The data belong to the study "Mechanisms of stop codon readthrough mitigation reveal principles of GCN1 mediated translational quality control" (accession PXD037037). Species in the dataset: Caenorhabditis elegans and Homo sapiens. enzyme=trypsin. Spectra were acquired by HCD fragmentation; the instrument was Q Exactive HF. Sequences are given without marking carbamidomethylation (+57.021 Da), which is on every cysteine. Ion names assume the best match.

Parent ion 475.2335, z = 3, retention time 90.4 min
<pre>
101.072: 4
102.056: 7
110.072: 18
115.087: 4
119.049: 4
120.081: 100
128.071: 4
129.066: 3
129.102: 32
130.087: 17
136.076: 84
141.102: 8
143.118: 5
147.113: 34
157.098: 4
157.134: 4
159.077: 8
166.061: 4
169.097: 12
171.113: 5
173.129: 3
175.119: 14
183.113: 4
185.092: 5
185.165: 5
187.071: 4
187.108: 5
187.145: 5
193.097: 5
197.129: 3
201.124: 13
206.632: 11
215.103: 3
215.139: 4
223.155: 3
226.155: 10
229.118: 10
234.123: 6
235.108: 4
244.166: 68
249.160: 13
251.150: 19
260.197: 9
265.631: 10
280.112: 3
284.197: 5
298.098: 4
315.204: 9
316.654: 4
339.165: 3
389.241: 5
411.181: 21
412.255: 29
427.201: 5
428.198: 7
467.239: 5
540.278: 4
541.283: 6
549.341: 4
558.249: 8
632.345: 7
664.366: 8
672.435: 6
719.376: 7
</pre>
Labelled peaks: y1 at 147.11; y2 at 244.17; y3 at 315.20; y4 at 412.26; y4++ at 206.63; y6 at 632.35; y7 at 719.38; b2 at 251.15; b3 at 411.18; b4 at 558.25; y1-H2O at 129.10; y1-NH3 at 130.09; y2-H2O at 226.16; a2 at 223.16; internal PA-CO at 141.10; internal PA at 169.10; internal FS at 235.11; internal HC at 298.10; imm(H) at 110.07; imm(F) at 120.08; imm(Y) at 136.08
Sequence: LHCFFSGYPAPK [very strong]
Modifications: only the fixed ones
Calculated monoisotopic mass: 1422.6754 Da
Mass error: +2.3 ppm
Bonds covered: 9 of 11
Protein: Neuroglian (sax-7, Q53U87)
Location: 273-284
Organism: Caenorhabditis elegans